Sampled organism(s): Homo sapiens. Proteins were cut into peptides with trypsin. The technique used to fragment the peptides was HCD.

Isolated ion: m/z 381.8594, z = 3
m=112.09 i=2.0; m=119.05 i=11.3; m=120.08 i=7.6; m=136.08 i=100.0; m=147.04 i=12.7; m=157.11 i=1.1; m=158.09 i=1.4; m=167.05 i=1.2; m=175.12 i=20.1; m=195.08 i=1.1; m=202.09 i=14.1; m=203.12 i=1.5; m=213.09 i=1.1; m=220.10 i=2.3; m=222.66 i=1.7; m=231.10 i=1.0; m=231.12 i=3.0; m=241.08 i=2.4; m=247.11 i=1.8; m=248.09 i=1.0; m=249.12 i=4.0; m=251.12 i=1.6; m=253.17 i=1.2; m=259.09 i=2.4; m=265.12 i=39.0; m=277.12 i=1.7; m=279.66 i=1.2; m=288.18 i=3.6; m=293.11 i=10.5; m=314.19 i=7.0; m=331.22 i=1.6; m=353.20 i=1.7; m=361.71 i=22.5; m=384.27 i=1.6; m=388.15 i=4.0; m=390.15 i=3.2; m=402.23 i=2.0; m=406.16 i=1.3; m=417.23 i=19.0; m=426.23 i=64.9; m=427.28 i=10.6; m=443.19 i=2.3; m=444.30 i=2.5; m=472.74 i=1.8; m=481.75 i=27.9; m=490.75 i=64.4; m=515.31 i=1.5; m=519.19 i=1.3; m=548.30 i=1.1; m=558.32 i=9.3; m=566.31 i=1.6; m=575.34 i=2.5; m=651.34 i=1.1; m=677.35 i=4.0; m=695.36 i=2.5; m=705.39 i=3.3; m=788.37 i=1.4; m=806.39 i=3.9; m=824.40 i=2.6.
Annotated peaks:
175.12	y1+
331.22	y2+
444.30	y3+
222.66	y3++
575.34	y4+
288.18	y4++
361.71	y5++
426.23	y6++
490.75	y7++
293.11	b2+
157.11	y1-H2O+
158.09	y1-NH3+
314.19	y2-NH3+
427.28	y3-NH3+
558.32	y4-NH3+
279.66	y4-NH3++
705.39	y5-NH3+
353.20	y5-NH3++
417.23	y6-H2O++
481.75	y7-H2O++
265.12	a2+
249.12	int. EF-CO
277.12	int. EF
388.15	int. EEF-H2O
406.16	int. EEF
548.30	int. FMLR
112.09	imm(R-NH3)
120.08	imm(F)
136.08	imm(Y)
Candidate peptides:
  YEEFMLRR [99%]
Modifications: none | Theoretical neutral mass: 1142.5543 Da | Bond coverage: 7 of 7 | Order taken from the database: none